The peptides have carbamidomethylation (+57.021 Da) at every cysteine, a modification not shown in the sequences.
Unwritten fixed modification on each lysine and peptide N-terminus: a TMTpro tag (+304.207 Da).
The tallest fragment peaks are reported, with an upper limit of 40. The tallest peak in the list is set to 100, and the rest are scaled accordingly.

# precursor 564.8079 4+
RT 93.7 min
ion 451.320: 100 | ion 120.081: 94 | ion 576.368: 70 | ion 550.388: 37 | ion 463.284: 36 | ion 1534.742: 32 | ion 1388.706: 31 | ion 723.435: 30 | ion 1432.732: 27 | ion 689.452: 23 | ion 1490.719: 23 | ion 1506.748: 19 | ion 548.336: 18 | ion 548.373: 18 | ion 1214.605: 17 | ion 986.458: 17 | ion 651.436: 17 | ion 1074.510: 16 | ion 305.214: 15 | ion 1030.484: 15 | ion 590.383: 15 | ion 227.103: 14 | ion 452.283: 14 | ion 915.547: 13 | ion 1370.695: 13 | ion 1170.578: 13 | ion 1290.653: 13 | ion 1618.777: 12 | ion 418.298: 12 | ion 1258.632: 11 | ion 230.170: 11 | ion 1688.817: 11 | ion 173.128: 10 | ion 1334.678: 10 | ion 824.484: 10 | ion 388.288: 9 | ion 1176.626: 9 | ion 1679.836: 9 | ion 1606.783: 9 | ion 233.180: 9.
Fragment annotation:
451.320 y1 +K
550.388 y2 +V
651.436 y3 +T
1432.732 y10
463.284 b2 +TG
576.368 b3 +L
723.435 b4 +F
824.484 b5 +T
1074.510 b7 +PD[Cation:Ca]
1258.632 b9 +LA
1534.742 b11 +FE
1688.817 b13-H2O
548.373 a3
1506.748 a11
120.081 immonium F
305.214 whole tag
Call: TGLFTPDLAFEATVK with a calcium ion in place of two protons (+37.947 Da); the site is not settled
Confidence: 90%
Observed mass: 2255.202 Da

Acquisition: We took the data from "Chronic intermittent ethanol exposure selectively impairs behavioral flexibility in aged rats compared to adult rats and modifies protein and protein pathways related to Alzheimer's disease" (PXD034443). Source organism: Rattus norvegicus. Recorded for this sample: material: hippocampus; time: aged (70 weeks old at start); tmt mix: ethanol gavage and water gavage rats; fraction: 10. The digest was prepared with trypsin. Measurements were performed with Q Exactive HF as the instrument.